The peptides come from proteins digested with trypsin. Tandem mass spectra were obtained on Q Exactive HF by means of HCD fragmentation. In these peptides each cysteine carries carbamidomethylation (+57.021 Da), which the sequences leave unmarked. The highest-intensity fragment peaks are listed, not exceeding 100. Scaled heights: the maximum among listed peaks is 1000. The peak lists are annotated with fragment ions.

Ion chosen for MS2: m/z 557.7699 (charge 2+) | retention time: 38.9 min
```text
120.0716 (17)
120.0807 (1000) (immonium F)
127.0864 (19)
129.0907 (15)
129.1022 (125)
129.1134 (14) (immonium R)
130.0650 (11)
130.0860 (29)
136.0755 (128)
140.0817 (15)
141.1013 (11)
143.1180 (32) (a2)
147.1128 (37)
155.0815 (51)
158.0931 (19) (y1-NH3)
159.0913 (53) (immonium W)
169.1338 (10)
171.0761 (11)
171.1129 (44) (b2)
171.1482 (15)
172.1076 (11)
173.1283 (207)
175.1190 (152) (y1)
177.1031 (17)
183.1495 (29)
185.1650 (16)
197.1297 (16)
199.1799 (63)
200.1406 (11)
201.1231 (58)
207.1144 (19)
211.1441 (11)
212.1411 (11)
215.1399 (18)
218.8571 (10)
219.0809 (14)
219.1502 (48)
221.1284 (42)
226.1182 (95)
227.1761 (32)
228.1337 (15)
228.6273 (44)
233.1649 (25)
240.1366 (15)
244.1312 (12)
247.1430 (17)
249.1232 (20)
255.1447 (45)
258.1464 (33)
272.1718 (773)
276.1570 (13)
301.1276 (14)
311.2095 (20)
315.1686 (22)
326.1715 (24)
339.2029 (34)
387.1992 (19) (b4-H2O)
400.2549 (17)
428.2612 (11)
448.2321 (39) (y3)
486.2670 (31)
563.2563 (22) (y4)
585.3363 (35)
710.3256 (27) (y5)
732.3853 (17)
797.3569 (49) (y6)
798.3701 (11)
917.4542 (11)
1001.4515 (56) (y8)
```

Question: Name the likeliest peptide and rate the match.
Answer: IGFSFDWSR 99%

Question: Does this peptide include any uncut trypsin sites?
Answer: Zero missed sites.